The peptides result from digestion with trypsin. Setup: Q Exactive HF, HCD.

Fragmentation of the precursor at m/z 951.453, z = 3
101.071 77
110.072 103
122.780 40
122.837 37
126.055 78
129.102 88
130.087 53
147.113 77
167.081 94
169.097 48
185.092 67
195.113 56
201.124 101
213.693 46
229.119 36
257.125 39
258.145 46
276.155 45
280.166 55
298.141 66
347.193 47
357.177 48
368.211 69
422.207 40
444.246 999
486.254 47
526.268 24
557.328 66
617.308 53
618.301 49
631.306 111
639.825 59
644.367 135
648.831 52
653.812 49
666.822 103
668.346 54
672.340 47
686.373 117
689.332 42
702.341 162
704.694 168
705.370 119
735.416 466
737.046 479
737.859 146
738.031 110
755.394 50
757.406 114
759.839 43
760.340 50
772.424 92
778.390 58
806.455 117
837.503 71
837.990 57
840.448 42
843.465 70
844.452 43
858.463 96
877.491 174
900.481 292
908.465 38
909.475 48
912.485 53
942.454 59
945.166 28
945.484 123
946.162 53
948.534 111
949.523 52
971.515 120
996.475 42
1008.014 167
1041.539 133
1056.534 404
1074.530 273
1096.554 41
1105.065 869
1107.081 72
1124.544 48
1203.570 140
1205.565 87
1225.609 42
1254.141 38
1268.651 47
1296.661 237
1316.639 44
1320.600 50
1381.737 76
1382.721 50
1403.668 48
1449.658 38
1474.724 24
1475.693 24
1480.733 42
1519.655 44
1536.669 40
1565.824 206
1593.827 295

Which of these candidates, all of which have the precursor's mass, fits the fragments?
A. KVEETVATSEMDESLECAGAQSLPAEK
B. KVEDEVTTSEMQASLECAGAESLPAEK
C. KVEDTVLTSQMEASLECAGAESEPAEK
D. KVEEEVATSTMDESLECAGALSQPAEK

Answer: A

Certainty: strong, 90%
Explained peaks:
imm(Q)	101.071
y1-H2O	129.102
y1-NH3	130.087
y1	147.113
int GAQ	257.125
y2-H2O	258.145
y2	276.155
int PAE	298.141
y3	347.193
y4	444.246
b4	486.254
y5	557.328
y6	644.367
b6	686.373
y14²⁺	702.341
y7-NH3	755.394
b7	757.406
b14-H2O²⁺	759.839
b14-NH3²⁺	760.340
y7	772.424
b8-H2O	840.448
y8	843.465
b8	858.463
y9	900.481
b9	945.484
y10	971.515
b10-H2O	1056.534
b10	1074.530
y12	1203.570
b11	1205.565
y13	1316.639
b12	1320.600
y14	1403.668
b13	1449.658
b14-NH3	1519.655
b14	1536.669